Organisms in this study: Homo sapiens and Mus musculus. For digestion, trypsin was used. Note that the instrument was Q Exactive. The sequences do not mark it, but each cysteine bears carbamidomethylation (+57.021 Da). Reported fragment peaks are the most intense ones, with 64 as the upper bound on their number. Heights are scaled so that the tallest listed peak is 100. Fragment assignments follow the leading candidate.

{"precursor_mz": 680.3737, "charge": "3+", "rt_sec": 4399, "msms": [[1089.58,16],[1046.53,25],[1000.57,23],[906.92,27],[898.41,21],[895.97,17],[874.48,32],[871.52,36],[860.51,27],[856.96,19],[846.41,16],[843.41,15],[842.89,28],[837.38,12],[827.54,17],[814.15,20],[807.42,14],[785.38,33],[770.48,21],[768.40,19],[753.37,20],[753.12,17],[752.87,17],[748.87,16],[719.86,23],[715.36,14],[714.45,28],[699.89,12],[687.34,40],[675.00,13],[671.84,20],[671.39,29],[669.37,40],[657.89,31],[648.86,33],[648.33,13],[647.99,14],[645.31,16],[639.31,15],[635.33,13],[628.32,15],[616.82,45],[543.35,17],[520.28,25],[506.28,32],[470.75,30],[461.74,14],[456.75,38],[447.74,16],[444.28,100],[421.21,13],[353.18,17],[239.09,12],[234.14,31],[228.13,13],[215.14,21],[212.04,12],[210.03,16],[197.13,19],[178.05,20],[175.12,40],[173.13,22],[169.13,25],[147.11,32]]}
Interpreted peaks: 147.11 -> y1 +K | 234.14 -> y2 +S | 444.28 -> y4 +PL | 543.35 -> y5 +V | 770.48 -> y7 +VQ | 871.52 -> y8 +T | 1000.57 -> y9 +E | 687.34 -> b6 | 421.21 -> b8 2+ +GP | 470.75 -> b9 2+ +V | 520.28 -> b10 2+ +V | 635.33 -> b12 2+ +ET | 461.74 -> b9-H2O 2+
Top hit: ASRKEN(deam)GPVVETVQVPLSK - fairly confident
Mods: deamidation on N6; Molecular formula: C88H151N25O30; Monoisotopic mass: 2038.1059 Da; Mass error: -3.2 ppm; Explained intensity: 27%; Backbone bonds with an ion: 10 of 18; Protein: Polyribonucleotide nucleotidyltransferase 1, mitochondrial (PNPT1, Q8TCS8); Protein positions: 598-616; Taxon: Homo sapiens; Neutral mass: 2038.099 Da